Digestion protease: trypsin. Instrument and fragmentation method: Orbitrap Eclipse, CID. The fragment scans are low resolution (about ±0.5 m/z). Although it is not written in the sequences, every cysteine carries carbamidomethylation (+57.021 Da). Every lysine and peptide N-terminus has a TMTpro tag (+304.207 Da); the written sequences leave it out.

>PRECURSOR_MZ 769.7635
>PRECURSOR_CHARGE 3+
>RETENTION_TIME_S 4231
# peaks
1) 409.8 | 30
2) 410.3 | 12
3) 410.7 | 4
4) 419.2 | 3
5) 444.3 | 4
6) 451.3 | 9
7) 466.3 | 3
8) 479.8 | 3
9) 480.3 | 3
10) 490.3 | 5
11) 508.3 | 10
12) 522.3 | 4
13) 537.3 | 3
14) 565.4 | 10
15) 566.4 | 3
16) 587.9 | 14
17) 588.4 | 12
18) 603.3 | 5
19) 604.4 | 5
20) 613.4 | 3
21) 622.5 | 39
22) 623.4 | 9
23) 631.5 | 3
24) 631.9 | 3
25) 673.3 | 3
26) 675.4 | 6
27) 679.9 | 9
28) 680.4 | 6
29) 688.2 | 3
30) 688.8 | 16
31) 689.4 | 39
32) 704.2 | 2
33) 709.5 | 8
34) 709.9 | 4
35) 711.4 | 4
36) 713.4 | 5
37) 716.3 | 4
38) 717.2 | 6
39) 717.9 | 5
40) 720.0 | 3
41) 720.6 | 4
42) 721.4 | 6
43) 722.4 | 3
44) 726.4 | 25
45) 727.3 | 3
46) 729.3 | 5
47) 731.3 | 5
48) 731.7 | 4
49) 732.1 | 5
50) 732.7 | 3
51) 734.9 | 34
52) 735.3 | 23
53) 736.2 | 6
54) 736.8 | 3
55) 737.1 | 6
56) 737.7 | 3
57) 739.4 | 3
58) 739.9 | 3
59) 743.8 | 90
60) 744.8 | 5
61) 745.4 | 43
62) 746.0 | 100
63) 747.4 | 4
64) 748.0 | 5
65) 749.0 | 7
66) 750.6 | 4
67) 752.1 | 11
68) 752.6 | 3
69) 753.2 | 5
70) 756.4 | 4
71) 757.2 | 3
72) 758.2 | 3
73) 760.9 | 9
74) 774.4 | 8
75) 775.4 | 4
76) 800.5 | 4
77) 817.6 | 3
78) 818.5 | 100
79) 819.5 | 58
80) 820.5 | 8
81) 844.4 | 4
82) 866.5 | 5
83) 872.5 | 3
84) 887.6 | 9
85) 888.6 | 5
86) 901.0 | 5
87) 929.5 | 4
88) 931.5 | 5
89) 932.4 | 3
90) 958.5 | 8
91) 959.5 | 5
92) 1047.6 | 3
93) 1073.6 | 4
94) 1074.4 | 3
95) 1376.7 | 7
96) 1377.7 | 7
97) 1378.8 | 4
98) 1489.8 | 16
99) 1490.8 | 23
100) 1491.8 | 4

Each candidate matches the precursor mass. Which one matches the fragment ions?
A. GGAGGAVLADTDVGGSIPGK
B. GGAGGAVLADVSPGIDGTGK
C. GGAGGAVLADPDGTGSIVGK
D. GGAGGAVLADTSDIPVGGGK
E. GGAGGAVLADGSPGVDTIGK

Best fit: D
In terms of matched b and y ions, the counts are 10 for A, 10 for B, 11 for C, 19 for D and 11 for E.

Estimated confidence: confident
What each peak is:
451.3: y1
508.3: y2
565.4: y3
622.5: y4
721.4: y5
818.5: y6
409.8: y6++
774.4: b7
887.6: b8
958.5: b9
1073.6: b10
587.9: b11++
1376.7: b13
688.8: b13++
1489.8: b14
745.4: b14++
679.9: b13-H2O++
566.4: y3 M+1
623.4: y4 M+1
722.4: y5 M+1
775.4: b7 M+1
819.5: y6 M+1
888.6: b8 M+1
959.5: b9 M+1
1074.4: b10 M+1
1377.7: b13 M+1